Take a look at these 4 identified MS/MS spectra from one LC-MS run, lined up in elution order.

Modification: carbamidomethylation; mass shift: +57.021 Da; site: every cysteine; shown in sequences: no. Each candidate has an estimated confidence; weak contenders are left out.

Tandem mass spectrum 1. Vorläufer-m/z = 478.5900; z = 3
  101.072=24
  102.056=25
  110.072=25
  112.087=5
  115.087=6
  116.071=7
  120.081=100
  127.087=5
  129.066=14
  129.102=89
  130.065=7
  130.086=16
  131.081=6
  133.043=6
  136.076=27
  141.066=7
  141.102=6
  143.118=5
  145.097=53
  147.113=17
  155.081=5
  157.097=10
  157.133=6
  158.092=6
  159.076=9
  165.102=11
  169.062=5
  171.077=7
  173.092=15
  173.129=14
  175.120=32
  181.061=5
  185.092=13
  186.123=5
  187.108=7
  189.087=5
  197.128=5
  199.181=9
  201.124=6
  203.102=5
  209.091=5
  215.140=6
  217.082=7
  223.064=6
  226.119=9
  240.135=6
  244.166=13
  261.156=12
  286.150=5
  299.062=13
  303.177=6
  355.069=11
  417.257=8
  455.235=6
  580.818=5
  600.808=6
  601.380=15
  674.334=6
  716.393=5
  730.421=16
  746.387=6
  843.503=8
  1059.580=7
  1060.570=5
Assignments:
y1 +R: 175.12
y3 +NK: 417.26
y5 +AI: 601.38
y6 +E: 730.42
y7 +L: 843.50
y9 +SE: 1059.58
y10++ +T: 580.82
b2 +TA: 173.09
y1-NH3: 158.09
b2-H2O: 155.08
a2: 145.10
E immonium: 102.06
R-NH3 immonium: 112.09
Top candidate: TATTSELEAINKR
How sure: almost certain, 99%
Modified residues: none; Chemical formula: C59H104N18O23; Calculated mass: 1432.7522 Da; Protein match: Structural maintenance of chromosomes protein 3 (SMC3, Q9UQE7); Neutral mass: 1432.748 Da; Order not shown by the fragments: T1-A2, S5-E6, A9-I10, N11-K12

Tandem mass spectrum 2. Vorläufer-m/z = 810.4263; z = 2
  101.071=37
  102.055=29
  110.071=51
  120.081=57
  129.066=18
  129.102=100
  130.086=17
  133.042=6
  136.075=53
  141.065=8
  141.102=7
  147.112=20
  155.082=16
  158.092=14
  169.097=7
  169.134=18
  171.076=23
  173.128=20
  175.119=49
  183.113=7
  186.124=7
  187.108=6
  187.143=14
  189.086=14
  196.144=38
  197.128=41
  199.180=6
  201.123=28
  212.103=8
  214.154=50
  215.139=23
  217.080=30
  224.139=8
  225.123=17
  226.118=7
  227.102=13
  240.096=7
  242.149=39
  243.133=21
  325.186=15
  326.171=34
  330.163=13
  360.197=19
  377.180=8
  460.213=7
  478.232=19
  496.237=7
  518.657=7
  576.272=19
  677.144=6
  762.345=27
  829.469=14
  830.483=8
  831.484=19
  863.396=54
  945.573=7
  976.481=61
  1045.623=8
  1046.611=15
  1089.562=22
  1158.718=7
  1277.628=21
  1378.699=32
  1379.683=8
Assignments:
y1 +R: 175.12
y3 +NA: 360.20
y5 +SE: 576.27
y6 +W: 762.35
y7 +T: 863.40
y8 +I: 976.48
y9 +I: 1089.56
y11 +ST: 1277.63
y12 +T: 1378.70
b2 +QL: 242.15
y1-NH3: 158.09
b2-H2O: 224.14
b2-NH3: 225.12
b3-H2O: 325.19
b3-NH3: 326.17
a1: 101.07
a2: 214.15
E immonium: 102.06
Top candidate: QLTSTIITWSENAR
How sure: almost certain, 99%
Modified residues: none; Chemical formula: C70H114N20O24; Calculated mass: 1618.8315 Da; Protein match: Nuclear pore complex protein Nup205 (NUP205, Q92621); Neutral mass: 1618.838 Da; Order not shown by the fragments: Q1-L2, S4-T5, S10-E11, N12-A13

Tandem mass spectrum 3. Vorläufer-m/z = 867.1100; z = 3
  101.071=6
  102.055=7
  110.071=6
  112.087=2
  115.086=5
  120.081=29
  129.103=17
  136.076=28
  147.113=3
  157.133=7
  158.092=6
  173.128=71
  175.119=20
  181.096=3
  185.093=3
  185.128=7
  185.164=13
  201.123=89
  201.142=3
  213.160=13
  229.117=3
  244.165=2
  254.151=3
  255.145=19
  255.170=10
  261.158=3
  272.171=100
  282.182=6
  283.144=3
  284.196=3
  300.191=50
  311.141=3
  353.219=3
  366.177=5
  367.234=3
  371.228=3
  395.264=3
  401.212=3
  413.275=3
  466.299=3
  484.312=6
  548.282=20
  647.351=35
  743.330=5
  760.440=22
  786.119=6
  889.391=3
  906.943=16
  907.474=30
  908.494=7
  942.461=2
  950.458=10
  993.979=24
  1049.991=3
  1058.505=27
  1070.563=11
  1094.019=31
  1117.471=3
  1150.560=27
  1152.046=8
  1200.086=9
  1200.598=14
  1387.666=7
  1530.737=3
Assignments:
y1 +R: 175.12
y2 +P: 272.17
y3 +E: 401.21
y4 +F: 548.28
y5 +V: 647.35
y6 +I: 760.44
y8 +YF: 1070.56
y15++: 906.94
y16++ +S: 950.46
y17++ +S: 993.98
y18++ +E: 1058.51
y19++ +A: 1094.02
y20++ +L: 1150.56
y21++ +V: 1200.09
b2 +SL: 201.12
b3 +V: 300.19
b4 +L: 413.28
b5 +A: 484.31
y1-NH3: 158.09
y2-NH3: 255.15
y18-NH3++: 1049.99
b3-H2O: 282.18
b4-H2O: 395.26
b5-H2O: 466.30
a2: 173.13
internal LA-CO: 157.13
internal SP: 185.09
internal LA: 185.13
internal LV-CO: 185.16
internal LV: 213.16
internal FI: 261.16
internal YF-CO: 283.14
internal VLA: 284.20
internal YF: 311.14
E immonium: 102.06
R-NH3 immonium: 112.09
F immonium: 120.08
Y immonium: 136.08
y21++ isotope: 1200.60
Top candidate: SLVLAESSPGRDSTEYFIVFEPR
How sure: almost certain, 99%
Modified residues: none; Chemical formula: C117H179N29O38; Calculated mass: 2598.2966 Da; Protein match: Structural maintenance of chromosomes flexible hinge domain-containing protein 1 (SMCHD1, A6NHR9); Neutral mass: 2598.308 Da; Order not shown by the fragments: S1-L2, P9-E15, Y16-F17

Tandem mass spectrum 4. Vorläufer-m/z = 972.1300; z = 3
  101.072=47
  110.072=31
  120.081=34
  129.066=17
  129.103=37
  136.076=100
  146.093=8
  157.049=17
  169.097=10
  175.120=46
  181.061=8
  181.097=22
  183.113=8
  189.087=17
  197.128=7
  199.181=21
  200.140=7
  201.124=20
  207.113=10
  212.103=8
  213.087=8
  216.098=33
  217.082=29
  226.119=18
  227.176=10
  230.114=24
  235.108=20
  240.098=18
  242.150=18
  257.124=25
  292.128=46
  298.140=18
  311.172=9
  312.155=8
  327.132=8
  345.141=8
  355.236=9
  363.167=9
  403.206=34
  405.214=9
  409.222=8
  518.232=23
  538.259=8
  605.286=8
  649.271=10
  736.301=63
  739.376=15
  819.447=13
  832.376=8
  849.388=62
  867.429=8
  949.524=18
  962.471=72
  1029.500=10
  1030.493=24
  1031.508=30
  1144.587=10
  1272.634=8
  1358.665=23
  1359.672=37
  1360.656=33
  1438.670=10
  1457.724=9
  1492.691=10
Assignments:
y1 +R: 175.12
y3 +NN: 403.21
y4 +D: 518.23
y5 +M: 649.27
y6 +S: 736.30
y7 +L: 849.39
y8 +I: 962.47
y13: 1492.69
y15++ +QI: 867.43
b2 +YQ: 292.13
b3 +A: 363.17
b5 +EL: 605.29
y7-NH3: 832.38
internal ETN-H2O: 327.13
internal ETN: 345.14
Q immonium: 101.07
Y immonium: 136.08
Top candidate: YQAELSQMQTQISETNVILSMDNNR isolated at M+1
How sure: highly likely, 90%
Modified residues: none; Chemical formula: C120H197N35O45S2; Calculated mass: 2912.3644 Da; Protein match: Keratin, type II cytoskeletal 1 (KRT1, P04264); Neutral mass: 2913.368 Da (M+1 peak); Order not shown by the fragments: Y1-Q2, E4-L5, S6-T10, Q11-I12, S13-V17

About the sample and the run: The sample material stems from Homo sapiens. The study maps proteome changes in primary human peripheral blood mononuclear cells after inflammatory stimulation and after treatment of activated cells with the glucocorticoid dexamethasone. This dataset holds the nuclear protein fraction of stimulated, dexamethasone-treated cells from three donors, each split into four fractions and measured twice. Recorded for this sample: material: peripheral blood mononuclear cells; treatment: inflammatory stimulation plus dexamethasone; extract: nuclear proteins; method: Q Exactive LC-MS/MS. How were the ions fragmented? By HCD.